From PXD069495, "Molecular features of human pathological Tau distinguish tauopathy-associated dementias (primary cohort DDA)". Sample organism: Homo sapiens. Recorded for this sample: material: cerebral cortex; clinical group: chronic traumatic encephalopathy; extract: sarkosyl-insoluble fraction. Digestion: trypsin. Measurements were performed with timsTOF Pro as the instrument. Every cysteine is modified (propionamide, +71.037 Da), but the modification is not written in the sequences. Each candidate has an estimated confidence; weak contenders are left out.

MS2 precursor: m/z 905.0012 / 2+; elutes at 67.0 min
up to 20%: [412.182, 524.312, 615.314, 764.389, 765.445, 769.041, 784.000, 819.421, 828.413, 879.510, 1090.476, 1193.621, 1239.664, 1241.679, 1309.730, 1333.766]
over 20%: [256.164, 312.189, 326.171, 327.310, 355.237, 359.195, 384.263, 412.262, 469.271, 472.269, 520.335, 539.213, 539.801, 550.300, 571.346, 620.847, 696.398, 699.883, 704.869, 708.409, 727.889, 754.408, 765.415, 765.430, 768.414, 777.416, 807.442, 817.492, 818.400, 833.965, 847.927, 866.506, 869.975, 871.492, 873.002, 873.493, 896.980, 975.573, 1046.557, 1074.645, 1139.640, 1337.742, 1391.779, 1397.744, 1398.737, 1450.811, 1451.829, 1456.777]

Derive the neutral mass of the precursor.
In daltons, 1807.988, from (m/z − 1.00728) × 2.

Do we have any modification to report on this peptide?
Modified: yes (oxidation on M9).

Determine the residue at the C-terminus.
K, that is, lysine.

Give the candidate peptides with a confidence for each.
1. AALVGGTTM(ox)IIGHVLPDK (99%)

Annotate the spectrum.
- b3, 256.16
- LPD internal, 326.17
- b4, 355.24
- y3, 359.20
- a5, 384.26
- b5, 412.26
- b6, 469.27
- y4, 472.27
- y5, 571.35
- y6, 708.41
- y14²⁺, 727.89
- b9-CH4SO, 754.41
- y7, 765.43
- y15-H2O²⁺, 768.41
- y15²⁺, 777.42
- b9, 818.40
- y16²⁺, 833.97
- parent-CH4SO²⁺, 873.00
- y11, 1239.66
- a14, 1309.73
- b14, 1337.74
- y13, 1397.74
- y13+i, 1398.74
- b15, 1450.81

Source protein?
Dihydropyrimidinase-related protein 5 (DPYSL5, Q9BPU6), residues 88 to 105.

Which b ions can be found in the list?
b3, b4, b5, b6, b9, b14 and b15.